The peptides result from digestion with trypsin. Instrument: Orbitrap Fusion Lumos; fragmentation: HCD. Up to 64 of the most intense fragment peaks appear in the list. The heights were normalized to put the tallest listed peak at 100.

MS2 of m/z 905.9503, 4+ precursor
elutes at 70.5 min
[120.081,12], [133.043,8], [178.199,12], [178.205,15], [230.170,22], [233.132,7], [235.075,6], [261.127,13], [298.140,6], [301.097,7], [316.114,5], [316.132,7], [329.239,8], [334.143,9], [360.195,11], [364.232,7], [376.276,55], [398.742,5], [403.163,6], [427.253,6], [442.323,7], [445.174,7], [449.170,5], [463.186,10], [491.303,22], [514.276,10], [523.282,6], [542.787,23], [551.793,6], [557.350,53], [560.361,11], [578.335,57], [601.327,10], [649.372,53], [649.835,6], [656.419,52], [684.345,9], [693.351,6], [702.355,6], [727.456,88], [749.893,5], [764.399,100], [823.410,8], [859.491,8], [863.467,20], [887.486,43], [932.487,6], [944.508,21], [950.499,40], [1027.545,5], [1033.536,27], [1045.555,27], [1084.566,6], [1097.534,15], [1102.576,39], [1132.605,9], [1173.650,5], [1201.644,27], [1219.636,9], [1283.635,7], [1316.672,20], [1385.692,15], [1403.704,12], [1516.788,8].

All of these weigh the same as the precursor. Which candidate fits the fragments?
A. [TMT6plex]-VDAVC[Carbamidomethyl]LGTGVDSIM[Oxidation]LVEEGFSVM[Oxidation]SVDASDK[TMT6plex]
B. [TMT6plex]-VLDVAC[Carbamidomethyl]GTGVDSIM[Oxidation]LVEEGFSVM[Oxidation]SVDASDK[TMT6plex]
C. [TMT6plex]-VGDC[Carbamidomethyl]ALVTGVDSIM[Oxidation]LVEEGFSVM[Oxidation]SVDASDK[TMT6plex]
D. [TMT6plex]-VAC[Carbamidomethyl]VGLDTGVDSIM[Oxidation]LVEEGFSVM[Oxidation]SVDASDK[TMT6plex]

[TMT6plex]-VLDVAC[Carbamidomethyl]GTGVDSIM[Oxidation]LVEEGFSVM[Oxidation]SVDASDK[TMT6plex], labeled B.

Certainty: 99%
Ion assignments: 376.276 [y1], 491.303 [y2], 578.335 [y3], 649.372 [y4], 764.399 [y5], 863.467 [y6], 950.499 [y7], 1097.534 [y8], 1283.635 [y10], 329.239 [b1], 442.323 [b2], 557.350 [b3], 656.419 [b4], 727.456 [b5], 887.486 [b6], 944.508 [b7], 1045.555 [b8], 1102.576 [b9], 1201.644 [b10], 1316.672 [b11], 1403.704 [b12], 1516.788 [b13], 932.487 [y7-H2O], 1033.536 [y8-CH4SO], 1132.605 [y9-CH4SO], 1219.636 [y10-CH4SO], 1027.545 [b8-H2O], 1084.566 [b9-H2O], 1385.692 [b12-H2O], 859.491 [a6], 1173.650 [a10], 233.132 [IM[Oxidation]-CO internal], 235.075 [M[Oxidation]S internal], 261.127 [IM[Oxidation] internal], 316.114 [EEG internal], 316.132 [SVM[Oxidation]-H2O internal], 334.143 [SVM[Oxidation] internal], 360.195 [M[Oxidation]LV internal], 449.170 [M[Oxidation]SVD internal], 463.186 [DSIM[Oxidation] internal], 120.081 [immonium F], 133.043 [immonium C(cam)], 230.170 [whole tag]